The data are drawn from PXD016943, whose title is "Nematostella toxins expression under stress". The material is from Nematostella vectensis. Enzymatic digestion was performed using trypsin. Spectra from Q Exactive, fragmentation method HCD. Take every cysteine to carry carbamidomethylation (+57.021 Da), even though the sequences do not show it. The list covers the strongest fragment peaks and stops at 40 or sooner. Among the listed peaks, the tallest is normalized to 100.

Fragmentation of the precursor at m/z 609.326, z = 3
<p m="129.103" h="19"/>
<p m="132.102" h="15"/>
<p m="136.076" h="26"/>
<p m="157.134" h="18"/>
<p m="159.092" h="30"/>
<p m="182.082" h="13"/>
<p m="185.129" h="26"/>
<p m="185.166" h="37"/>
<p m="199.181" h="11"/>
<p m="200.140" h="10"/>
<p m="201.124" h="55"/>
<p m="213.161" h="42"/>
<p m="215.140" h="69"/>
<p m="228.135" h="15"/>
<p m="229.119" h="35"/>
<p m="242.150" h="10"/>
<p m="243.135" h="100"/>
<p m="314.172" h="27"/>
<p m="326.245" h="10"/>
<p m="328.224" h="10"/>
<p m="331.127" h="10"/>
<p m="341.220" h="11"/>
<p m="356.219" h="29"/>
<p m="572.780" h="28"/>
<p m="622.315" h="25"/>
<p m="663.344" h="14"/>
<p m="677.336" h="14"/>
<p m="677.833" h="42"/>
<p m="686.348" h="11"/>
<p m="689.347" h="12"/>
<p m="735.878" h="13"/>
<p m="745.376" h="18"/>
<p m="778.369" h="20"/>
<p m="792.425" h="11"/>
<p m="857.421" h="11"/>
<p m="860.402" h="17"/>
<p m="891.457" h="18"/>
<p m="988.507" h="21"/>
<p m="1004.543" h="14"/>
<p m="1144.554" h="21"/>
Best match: LELVQVGQVDHGTAFGR
Confidence: high, 90%
Mods: none; Elemental formula: C80H128N24O25; Share of listed intensity explained: 56%; Bonds covered: 7 of 16; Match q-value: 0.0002; Taxon: Nematostella vectensis; Order taken from the database: L1-E2, G7-V9, H11-R17
Assignments:
185.17 internal LV-CO
200.14 internal VQ-CO
213.16 internal LV
215.14 a2
228.14 internal VQ
243.14 b2
328.22 a3
341.22 internal LVQ
356.22 b3
572.78 y11++
622.32 y12++
677.34 y13-H2O++
677.83 y13-NH3++
686.35 y13++
735.88 y14++
745.38 y7
792.43 y15++
860.40 y8
1144.55 y11